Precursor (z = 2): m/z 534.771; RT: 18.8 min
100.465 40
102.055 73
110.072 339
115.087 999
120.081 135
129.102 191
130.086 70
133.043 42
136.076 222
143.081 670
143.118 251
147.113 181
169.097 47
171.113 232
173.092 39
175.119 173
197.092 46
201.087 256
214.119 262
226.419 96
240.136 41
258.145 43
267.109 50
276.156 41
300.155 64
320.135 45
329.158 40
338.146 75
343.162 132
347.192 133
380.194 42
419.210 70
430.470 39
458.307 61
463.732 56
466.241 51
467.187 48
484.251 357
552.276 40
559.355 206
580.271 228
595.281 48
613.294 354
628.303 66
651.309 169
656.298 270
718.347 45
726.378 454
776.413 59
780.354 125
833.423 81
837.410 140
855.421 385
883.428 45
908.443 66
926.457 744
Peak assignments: 102.055: imm(E), 110.072: imm(H), 115.087: a1, 129.102: y1-H2O, 130.086: y1-NH3, 143.081: b1, 147.113: y1, 173.092: internal AE-CO, 201.087: internal AE, 214.119: b2, 258.145: y2-H2O, 267.109: internal EH, 276.156: y2, 320.135: internal EHA-H2O, 338.146: internal EHA, 343.162: b3, 347.192: y3, 380.194: internal IEH, 419.210: y7-H2O(2+), 463.732: y8(2+), 466.241: y4-H2O, 467.187: internal EHAE, 484.251: y4, 595.281: y5-H2O, 613.294: y5, 726.378: y6, 837.410: y7-H2O, 855.421: y7, 908.443: y8-H2O, 926.457: y8
Putative IDs:
* [Carbamyl]-VAEIEHAEK - 85%
* another sequence or form - 15%
Molecular formula: C45H73N13O17
Monoisotopic mass: 1067.5247 Da
Matched intensity: 69%
Bonds covered: 8 of 8
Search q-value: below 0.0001

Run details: The sample originates from Mus musculus. Recorded for this sample: strain: NIH3T3; material: cell lysate; extract: biotinylated 20(S)-hydroxycholesterol probe pulldown. Protease: trypsin. The fragmentation method was HCD.